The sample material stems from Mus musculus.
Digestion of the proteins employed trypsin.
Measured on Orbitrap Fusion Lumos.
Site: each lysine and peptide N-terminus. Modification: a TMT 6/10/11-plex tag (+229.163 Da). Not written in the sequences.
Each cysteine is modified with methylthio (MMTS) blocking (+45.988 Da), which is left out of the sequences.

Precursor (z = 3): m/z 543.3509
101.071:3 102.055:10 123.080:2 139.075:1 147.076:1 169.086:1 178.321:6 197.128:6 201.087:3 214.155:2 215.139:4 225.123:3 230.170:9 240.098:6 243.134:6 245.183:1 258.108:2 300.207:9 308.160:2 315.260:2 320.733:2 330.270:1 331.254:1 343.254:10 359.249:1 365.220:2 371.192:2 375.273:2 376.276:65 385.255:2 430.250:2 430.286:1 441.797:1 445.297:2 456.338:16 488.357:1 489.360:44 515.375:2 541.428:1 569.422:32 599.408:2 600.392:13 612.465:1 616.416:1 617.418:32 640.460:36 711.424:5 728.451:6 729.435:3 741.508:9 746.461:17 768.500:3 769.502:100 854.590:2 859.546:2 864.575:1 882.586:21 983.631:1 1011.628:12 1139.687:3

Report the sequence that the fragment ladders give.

The uncharged mass of the precursor at m/z 543.3509 (3+) is 1627.031 Da.

Stepping through the y ions from the C-terminus, beginning from water plus a proton (19.018):
y1 376.276: +357.258 = K(+229.16)
y2 489.360: +113.084 = L/I
y3 617.418: +128.058 = Q
y4 746.461: +129.043 = E
y5 859.546: +113.085 = L/I
Last y -> MH+ (whole peptide): 768.49 = an unassigned stretch

Here is the b series, read from the N-terminus and starting from a proton (1.007):
b1 343.254: +342.247 = L/I with the terminal +229.16
b2 456.338: +113.084 = L/I
b3 569.422: +113.084 = L/I
b4 640.460: +71.038 = A
b5 769.502: +129.042 = E
b6 882.586: +113.084 = L/I
b7 1011.628: +129.042 = E
b8 1139.687: +128.059 = Q
What remains between the final b ion and the whole peptide (MH+, less water)? 470.34 = a gap, perhaps K(+229.16) + L/I

The peptide in the match is ILLAELEQLK, at 1627.033 Da by calculation. The steps do not tell L from I, so the letters chosen there are not shown by the ladders.

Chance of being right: 0.99
Peak annotations: 101.071 -> Imm-Q, 102.055 -> Imm-E, 201.087 -> internal AE, 215.139 -> internal EL-28, 225.123 -> internal EL-18, 230.170 -> cleaved tag, 240.098 -> internal EQ-18, 243.134 -> internal EL, 245.183 -> y2^2, 258.108 -> internal EQ, 315.260 -> a1, 343.254 -> b1, 359.249 -> y1-17, 365.220 -> y4-17^2, 371.192 -> internal LEQ, 376.276 -> y1, 456.338 -> b2, 489.360 -> y2, 541.428 -> a3, 569.422 -> b3, 599.408 -> y3-18, 600.392 -> y3-17, 612.465 -> a4, 617.418 -> y3, 640.460 -> b4, 728.451 -> y4-18, 729.435 -> y4-17, 741.508 -> a5, 746.461 -> y4, 769.502 -> b5, 854.590 -> a6, 859.546 -> y5, 864.575 -> b6-18, 882.586 -> b6, 983.631 -> a7, 1011.628 -> b7, 1139.687 -> b8